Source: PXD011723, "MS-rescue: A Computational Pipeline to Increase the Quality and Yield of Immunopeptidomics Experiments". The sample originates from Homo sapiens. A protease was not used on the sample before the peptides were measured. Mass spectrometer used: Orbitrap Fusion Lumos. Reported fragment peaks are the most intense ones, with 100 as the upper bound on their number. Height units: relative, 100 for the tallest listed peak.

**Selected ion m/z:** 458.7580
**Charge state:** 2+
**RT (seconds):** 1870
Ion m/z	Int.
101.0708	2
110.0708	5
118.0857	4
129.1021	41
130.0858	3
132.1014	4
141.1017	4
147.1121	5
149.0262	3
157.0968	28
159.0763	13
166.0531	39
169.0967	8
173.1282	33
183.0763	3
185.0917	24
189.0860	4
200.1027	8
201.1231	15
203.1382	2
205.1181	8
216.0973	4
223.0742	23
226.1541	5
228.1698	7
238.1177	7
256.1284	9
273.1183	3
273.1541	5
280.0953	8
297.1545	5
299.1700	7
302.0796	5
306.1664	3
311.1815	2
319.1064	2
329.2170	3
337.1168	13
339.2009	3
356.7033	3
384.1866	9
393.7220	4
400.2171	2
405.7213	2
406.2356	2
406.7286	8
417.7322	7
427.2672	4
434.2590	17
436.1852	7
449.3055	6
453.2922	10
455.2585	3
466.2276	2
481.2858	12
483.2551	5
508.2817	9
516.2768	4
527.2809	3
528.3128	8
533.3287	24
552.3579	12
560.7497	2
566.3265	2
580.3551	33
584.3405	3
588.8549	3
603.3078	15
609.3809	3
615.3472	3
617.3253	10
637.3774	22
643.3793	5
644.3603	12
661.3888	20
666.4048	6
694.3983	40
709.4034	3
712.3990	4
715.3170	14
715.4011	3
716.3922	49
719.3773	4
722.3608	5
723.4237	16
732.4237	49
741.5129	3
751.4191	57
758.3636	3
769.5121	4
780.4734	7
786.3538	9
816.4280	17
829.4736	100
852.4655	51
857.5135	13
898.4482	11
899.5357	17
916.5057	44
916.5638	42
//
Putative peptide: SPAQVKTSV (firm)
Formula: C39H69N11O14; Calculated monoisotopic mass: 915.5025 Da; Intensity explained: 34%; Bonds covered: 8 of 8; Protein match: Treacle protein (TCOF1, Q13428); Protein positions: 777-785; Order not shown by the fragments: none
Identified fragments: {"imm(Q)": 101.0708, "y(1)": 118.0857, "a(2)": 157.0968, "b(2)": 185.0917, "y(2)": 205.1181, "b(3)-H2O": 238.1177, "b(3)": 256.1284, "int. PAQ": 297.1545, "int. AQV": 299.1700, "y(3)": 306.1664, "int. VKT": 329.2170, "b(7)²⁺": 356.7033, "b(4)": 384.1866, "b(8)²⁺": 400.2171, "y(8)-H2O²⁺": 406.2356, "y(8)-NH3²⁺": 406.7286, "int. AQVK": 427.2672, "y(4)": 434.2590, "a(5)": 455.2585, "b(5)-NH3": 466.2276, "b(5)": 483.2551, "y(5)": 533.3287, "y(6)-H2O": 643.3793, "y(6)-NH3": 644.3603, "y(6)": 661.3888, "b(7)": 712.3990, "y(7)-NH3": 715.4011, "y(7)": 732.4237, "y(8)": 829.4736, "precursor": 916.5057}